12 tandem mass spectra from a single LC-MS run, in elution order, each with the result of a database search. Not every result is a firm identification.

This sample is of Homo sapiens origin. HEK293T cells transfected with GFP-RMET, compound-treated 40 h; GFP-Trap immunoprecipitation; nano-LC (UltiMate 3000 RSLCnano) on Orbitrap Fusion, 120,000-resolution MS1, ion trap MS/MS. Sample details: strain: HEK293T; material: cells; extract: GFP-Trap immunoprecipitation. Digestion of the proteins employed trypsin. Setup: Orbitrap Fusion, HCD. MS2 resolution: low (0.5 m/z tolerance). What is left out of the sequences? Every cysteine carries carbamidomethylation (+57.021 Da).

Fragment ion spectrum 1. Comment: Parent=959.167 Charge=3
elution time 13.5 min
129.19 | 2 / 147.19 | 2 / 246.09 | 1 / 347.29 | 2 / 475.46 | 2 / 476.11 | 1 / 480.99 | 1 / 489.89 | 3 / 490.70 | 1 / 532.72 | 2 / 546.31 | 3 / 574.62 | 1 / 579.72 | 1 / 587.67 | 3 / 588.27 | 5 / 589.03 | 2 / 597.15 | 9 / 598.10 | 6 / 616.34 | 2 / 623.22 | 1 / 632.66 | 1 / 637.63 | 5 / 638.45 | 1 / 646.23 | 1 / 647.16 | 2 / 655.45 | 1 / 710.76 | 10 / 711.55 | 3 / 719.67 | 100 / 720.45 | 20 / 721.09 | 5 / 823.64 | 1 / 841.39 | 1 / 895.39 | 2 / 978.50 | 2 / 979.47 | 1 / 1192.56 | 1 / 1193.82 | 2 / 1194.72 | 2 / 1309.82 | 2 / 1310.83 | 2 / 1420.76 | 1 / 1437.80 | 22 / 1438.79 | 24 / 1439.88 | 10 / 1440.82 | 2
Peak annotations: nothing assigned
Sequence: not identified

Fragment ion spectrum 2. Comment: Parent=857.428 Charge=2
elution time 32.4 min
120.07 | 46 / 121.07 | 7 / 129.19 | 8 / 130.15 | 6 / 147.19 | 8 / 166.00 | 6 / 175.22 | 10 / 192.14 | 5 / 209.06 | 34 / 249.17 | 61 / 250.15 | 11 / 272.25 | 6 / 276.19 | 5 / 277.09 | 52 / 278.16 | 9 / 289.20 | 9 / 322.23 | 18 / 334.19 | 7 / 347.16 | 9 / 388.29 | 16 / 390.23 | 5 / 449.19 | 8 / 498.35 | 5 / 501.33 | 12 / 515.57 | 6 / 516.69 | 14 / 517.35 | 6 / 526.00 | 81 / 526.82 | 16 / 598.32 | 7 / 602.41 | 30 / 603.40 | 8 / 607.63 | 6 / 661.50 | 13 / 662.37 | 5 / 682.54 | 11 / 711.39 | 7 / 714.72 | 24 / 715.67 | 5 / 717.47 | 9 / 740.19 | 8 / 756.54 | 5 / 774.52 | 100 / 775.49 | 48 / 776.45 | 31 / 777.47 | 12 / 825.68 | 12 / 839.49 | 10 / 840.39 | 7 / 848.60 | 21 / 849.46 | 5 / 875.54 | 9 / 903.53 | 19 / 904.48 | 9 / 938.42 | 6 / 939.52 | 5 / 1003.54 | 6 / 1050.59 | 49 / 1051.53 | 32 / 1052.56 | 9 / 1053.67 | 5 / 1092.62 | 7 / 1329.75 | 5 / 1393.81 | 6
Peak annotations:
y1-H2O: 129.19
y1: 147.19
b2-NH3: 192.14
b2: 209.06
y2: 276.19
b3: 322.23
y3: 347.16
b5: 598.32
y7: 661.50
y7 M+1: 662.37
b6: 711.39
y8: 776.45
y8 M+1: 777.47
b7: 839.49
precursor-H2O 2+: 848.60
y9: 875.54
b8: 938.42
y10: 1003.54
b10-H2O: 1092.62
Sequence: AHLM[+15.9949]EIQVN[+0.9840]GGTVAEK
Posterior probability: 95%
Mods: oxidation on M4 and deamidation on N9
Theoretical neutral mass: 1712.8403 Da
Protein match: Large ribosomal subunit protein uL3 (RPL3, P39023)
Position in protein: 178-193
Stretches of unproven order: A1-H2, M4-E5, G10-V13

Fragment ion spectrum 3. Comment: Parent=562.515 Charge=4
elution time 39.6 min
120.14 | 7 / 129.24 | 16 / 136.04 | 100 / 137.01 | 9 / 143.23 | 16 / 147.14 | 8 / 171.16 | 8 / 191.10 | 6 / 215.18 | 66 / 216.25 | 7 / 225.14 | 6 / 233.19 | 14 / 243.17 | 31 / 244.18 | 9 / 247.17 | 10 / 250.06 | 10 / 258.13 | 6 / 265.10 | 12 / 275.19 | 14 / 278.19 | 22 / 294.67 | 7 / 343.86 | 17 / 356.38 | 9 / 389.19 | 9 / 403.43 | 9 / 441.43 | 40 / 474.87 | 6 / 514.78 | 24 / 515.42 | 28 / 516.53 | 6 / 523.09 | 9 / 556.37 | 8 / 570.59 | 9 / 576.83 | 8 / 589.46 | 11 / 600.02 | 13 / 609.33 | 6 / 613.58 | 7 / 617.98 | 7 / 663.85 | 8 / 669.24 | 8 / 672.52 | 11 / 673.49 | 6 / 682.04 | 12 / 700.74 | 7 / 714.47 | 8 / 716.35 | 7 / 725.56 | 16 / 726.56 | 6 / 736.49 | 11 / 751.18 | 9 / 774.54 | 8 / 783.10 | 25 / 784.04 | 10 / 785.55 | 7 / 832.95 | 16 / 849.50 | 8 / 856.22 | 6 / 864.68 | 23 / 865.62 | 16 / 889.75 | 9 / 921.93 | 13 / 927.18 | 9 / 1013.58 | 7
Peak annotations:
Y immonium: 136.04
y1: 147.14
a2: 215.18
b2-H2O: 225.14
b2: 243.17
y2-NH3: 258.13
y2: 275.19
y3: 403.43
y9 2+: 556.37
y14 3+: 576.83
y5: 589.46
y10 2+: 613.58
y16 3+: 669.24
y11 2+: 682.04
y12 2+: 725.56
y6: 736.49
y13 2+: 783.10
y7: 849.50
y14 2+: 864.68
y15 2+: 921.93
Sequence: LEYNYN[+0.9840]SHNVYIM[+15.9949]ADKQK
Posterior probability: 50%
Could also be: LEYNYNSHN[+0.9840]VYIM[+15.9949]ADKQK [40%]; LEYN[+0.9840]YNSHNVYIM[+15.9949]ADKQK [5%]
Too few site-determining ions to place the modification firmly.
Protein match: Green fluorescent protein (GFP, P42212)
Position in protein: 141-158

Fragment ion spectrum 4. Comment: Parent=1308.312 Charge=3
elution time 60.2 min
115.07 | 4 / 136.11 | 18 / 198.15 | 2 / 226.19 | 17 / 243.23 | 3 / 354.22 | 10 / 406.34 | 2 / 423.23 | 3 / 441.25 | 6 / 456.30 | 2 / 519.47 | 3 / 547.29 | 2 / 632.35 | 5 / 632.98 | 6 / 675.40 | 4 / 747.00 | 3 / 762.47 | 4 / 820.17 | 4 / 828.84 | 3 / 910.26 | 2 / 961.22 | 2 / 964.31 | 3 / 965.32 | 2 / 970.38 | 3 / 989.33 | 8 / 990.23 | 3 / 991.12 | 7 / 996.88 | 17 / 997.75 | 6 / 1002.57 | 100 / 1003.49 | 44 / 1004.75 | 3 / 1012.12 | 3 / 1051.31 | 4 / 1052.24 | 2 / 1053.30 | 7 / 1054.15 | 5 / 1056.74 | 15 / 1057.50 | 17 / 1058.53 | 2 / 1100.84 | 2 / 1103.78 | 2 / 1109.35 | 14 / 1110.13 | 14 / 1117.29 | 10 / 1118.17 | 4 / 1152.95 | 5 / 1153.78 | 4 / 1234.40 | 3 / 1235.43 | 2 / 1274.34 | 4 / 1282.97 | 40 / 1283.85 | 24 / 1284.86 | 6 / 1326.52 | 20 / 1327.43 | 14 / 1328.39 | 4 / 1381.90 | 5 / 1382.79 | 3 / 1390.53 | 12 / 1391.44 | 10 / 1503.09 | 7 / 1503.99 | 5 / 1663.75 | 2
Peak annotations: nothing assigned
Sequence: none found

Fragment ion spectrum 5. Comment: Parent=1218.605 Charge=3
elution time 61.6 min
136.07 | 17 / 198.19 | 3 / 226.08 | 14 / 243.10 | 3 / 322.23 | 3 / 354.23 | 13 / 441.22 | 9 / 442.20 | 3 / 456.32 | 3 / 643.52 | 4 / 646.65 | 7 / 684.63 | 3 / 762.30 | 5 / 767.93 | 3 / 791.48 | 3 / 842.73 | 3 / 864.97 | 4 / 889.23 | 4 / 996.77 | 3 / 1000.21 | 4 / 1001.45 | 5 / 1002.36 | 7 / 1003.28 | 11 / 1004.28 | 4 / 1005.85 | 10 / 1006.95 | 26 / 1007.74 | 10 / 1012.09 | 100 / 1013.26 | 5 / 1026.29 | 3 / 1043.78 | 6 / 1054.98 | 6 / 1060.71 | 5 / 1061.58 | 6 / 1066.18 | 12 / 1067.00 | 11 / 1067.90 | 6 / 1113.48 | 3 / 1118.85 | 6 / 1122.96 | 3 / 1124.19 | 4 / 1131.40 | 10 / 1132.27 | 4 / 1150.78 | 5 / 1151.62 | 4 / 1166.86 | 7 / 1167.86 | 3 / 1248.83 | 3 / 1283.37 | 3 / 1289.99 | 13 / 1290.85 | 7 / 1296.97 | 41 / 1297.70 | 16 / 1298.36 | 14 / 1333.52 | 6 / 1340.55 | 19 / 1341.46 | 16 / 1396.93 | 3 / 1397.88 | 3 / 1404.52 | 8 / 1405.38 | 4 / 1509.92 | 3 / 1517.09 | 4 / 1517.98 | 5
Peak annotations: nothing assigned
Sequence: unknown

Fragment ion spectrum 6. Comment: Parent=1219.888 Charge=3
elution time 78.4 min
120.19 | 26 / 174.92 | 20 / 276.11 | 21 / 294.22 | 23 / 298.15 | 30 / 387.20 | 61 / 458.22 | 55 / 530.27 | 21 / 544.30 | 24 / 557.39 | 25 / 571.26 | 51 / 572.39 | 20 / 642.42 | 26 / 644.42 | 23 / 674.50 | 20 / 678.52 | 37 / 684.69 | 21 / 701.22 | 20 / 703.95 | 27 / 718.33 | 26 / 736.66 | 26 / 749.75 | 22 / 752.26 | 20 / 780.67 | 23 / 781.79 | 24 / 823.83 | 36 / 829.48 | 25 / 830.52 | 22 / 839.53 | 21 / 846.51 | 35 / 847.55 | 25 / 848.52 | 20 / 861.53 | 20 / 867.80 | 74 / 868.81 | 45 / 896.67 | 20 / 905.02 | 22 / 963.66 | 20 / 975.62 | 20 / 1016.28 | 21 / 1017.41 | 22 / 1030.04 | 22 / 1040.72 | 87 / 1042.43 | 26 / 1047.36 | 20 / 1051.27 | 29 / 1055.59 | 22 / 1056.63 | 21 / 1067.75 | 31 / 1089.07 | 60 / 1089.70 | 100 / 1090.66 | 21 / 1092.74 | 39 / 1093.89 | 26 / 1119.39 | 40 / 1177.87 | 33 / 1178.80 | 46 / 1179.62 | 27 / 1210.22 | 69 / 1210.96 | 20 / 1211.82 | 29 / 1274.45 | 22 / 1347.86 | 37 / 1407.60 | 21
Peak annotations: nothing assigned
Sequence: not identified

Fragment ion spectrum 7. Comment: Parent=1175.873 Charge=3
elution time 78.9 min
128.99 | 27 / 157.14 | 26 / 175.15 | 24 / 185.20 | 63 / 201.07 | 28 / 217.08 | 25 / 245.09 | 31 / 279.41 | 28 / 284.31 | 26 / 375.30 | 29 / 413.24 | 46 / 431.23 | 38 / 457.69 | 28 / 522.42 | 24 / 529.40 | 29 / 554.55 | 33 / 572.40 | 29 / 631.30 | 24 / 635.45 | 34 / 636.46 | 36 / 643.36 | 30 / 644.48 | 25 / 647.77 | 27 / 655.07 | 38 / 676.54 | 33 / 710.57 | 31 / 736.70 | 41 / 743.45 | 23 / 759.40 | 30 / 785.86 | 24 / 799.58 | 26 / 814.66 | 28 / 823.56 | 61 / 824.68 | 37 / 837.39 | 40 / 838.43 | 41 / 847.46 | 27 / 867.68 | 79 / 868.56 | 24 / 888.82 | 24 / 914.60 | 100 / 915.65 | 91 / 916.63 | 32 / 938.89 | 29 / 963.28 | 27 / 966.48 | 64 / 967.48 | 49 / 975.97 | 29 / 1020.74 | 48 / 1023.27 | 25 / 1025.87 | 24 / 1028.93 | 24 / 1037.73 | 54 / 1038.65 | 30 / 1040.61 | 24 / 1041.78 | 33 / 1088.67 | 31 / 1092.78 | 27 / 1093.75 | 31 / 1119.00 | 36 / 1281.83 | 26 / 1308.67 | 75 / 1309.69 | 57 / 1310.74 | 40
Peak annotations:
y1-H2O: 157.14
y1: 175.15
y3: 375.30
y10 2+: 554.55
b19 3+: 655.07
b8: 847.46
b18 2+: 938.89
Sequence: TAVRHQPGQAGGGWDELDSGPSSQNSSQNSDLSR
Posterior probability: 25%
Could also be: RDEGKCPAFPNSCTCTQDSVGPPGPPGPAGGPGAK at M+2 [10%]
More than one peptide fits the precursor and some of the fragments.

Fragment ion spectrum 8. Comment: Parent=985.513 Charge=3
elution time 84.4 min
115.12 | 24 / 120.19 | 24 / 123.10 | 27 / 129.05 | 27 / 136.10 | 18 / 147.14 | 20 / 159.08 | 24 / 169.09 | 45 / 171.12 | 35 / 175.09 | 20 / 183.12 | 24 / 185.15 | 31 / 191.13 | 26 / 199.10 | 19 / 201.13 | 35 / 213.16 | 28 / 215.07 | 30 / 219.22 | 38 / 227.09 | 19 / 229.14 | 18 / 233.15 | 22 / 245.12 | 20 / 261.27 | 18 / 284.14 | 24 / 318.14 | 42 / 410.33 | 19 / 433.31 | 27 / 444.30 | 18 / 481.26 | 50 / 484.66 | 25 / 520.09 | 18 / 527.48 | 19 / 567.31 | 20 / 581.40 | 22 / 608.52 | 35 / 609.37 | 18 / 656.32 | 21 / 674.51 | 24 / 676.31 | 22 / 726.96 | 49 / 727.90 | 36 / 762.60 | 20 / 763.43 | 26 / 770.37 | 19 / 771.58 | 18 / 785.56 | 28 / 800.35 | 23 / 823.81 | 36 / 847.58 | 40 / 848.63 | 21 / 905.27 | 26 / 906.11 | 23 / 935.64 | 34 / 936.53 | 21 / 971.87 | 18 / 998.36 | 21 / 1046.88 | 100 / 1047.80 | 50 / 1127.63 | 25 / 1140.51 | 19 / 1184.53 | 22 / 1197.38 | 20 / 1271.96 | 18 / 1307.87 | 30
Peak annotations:
F immonium: 120.19
Y immonium: 136.10
W immonium: 159.08
y1: 175.09
a2: 191.13
b2-H2O: 201.13
b2: 219.22
b3: 318.14
b4: 433.31
y5: 581.40
b6: 676.31
y16 2+: 823.81
y17 2+: 905.27
y9: 935.64
y9 M+1: 936.53
y19 2+: 998.36
y20 2+: 1046.88
b10-H2O: 1127.63
y22 2+: 1197.38
y12: 1307.87
Sequence: M[+15.9949]AVDQDWPSVYPVAAPFKPSAVPLPVR at M+1
Posterior probability: 85%
Mods: oxidation on M1
Theoretical neutral mass: 2952.5208 Da
Protein match: Small ribosomal subunit protein mS35 (MRPS35, P82673)
Position in protein: 60-86
Stretches of unproven order: M1-A2, S9-V10, P12-A15, P16-K18, P19-V22, P23-V26

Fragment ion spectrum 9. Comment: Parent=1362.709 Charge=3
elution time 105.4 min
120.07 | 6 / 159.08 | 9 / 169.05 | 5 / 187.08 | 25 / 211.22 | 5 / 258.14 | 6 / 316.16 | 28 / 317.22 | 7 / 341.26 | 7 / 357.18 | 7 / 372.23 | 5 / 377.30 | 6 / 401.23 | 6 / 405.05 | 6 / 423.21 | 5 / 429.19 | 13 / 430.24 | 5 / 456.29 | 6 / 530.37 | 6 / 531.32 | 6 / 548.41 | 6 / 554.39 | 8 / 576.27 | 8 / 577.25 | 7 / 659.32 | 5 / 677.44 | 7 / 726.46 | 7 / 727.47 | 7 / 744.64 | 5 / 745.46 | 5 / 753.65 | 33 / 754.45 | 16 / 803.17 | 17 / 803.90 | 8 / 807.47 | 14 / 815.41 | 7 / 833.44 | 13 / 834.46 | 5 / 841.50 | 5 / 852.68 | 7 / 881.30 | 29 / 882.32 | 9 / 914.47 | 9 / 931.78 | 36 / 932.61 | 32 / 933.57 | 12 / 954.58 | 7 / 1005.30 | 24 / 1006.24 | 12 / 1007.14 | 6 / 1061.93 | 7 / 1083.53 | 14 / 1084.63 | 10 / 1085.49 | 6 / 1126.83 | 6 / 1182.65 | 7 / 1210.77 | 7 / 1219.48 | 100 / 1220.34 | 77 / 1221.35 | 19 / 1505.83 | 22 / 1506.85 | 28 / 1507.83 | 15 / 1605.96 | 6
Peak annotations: nothing assigned
Sequence: unidentified

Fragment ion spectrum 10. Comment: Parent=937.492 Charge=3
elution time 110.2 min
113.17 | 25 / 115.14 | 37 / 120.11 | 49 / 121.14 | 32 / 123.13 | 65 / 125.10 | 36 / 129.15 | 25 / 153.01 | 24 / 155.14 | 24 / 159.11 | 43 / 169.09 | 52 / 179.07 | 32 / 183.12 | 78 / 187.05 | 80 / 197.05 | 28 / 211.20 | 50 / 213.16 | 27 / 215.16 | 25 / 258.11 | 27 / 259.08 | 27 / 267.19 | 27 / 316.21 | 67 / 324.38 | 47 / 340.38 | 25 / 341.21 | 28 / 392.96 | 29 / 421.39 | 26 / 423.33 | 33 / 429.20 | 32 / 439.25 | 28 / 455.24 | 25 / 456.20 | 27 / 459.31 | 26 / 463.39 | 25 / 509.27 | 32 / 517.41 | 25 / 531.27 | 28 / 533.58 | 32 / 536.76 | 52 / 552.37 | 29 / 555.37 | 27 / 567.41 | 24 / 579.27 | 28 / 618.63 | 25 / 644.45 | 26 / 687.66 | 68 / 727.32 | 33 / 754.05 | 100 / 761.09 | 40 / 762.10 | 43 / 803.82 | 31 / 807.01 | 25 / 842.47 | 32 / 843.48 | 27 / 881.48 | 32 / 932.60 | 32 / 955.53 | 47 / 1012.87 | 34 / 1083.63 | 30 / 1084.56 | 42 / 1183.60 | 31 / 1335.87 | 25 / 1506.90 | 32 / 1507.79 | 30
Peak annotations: nothing assigned
Sequence: unknown

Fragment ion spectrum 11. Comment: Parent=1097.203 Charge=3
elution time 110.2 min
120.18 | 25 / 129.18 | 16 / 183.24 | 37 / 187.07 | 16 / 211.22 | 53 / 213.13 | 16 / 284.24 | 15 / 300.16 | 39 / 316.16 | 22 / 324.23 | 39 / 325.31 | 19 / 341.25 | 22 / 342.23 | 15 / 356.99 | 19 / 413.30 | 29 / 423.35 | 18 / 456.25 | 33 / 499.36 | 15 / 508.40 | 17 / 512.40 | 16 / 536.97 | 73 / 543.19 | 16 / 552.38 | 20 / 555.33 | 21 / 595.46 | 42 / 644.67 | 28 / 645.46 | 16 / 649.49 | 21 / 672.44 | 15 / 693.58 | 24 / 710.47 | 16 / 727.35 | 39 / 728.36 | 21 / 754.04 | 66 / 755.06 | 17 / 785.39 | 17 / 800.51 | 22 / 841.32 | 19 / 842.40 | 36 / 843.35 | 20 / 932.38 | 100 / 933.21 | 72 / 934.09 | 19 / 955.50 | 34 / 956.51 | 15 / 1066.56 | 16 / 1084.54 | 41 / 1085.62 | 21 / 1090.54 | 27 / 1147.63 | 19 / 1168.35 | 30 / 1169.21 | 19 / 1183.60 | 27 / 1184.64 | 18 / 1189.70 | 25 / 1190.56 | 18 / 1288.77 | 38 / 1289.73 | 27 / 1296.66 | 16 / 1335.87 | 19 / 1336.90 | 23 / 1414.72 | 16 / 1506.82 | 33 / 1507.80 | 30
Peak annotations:
F immonium: 120.18
y1-H2O: 129.18
b2: 187.07
b3: 300.16
b4: 413.30
b5: 512.40
y5: 672.44
b7-H2O: 710.47
y7: 800.51
b8: 841.32
y21 2+: 1168.35
y12: 1414.72
b28-H2O 2+: 1506.82
Sequence: ADIIVSELLGSFADN[+0.9840]ELSPECLDGAQHFLK
Posterior probability: 80%

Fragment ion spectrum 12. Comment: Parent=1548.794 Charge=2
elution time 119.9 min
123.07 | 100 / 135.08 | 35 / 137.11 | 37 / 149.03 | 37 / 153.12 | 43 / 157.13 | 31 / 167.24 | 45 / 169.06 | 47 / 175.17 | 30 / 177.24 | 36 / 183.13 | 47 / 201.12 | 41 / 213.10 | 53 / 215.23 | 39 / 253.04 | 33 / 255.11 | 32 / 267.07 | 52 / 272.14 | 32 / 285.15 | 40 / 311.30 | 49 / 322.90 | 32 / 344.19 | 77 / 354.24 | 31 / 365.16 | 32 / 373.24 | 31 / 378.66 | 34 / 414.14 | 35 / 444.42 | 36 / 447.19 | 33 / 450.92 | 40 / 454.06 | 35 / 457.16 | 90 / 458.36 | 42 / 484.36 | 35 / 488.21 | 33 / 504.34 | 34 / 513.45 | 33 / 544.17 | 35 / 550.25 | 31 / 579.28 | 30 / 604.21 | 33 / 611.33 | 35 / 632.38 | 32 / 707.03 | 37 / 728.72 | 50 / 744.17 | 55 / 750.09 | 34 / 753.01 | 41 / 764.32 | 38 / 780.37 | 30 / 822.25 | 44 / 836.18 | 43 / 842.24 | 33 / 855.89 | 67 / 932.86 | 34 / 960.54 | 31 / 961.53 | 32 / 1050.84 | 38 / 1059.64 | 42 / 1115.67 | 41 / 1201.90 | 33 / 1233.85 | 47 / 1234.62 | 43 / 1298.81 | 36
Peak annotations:
y1-H2O: 157.13
y1: 175.17
b2: 213.10
y7: 842.24
Sequence: LVENCVCLLRNLSYQVHREIPQAER
Posterior probability: 30%
Could also be: M[+15.9949]ALDALLQEIALSEPQLCEVLQVAGPDR at M+1 [20%]
More than one peptide fits the precursor and some of the fragments.